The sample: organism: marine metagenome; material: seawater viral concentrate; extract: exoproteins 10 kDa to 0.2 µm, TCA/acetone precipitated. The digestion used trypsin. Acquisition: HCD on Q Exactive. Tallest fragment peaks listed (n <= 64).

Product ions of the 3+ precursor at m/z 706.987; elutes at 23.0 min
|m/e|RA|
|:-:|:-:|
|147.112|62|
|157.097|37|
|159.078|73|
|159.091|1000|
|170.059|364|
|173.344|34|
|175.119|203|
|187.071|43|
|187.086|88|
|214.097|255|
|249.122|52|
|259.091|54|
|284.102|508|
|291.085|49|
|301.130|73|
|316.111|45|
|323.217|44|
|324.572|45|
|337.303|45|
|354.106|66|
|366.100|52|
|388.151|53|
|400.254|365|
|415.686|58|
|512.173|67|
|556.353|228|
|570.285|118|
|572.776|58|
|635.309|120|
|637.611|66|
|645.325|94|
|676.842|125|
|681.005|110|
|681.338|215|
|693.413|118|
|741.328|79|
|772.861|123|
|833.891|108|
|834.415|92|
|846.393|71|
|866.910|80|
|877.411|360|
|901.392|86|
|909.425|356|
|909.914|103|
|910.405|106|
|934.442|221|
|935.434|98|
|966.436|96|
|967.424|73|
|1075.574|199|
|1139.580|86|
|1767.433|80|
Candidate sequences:
  WNSGEEFEGGNM(ox)AHRPGVK picked at isotope +1, probability 0.90
Mods: oxidation on M12; Calculated mass: 2116.9385 Da; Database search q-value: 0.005; Observed mass: 2117.939 Da (M+1 peak)
Explained peaks:
ion	m/z
y1	147.112
internal GV	157.097
imm. W	159.091
internal GE	187.071
internal EE	259.091
b2-NH3	284.102
b2	301.130
internal GEE	316.111
y4	400.254
y5	556.353
y11²⁺	570.285
y6	693.413
y14²⁺	772.861
y17-CH4SO²⁺	877.411
y17²⁺	909.425
y18²⁺	966.436
y11-CH4SO	1075.574
y11	1139.580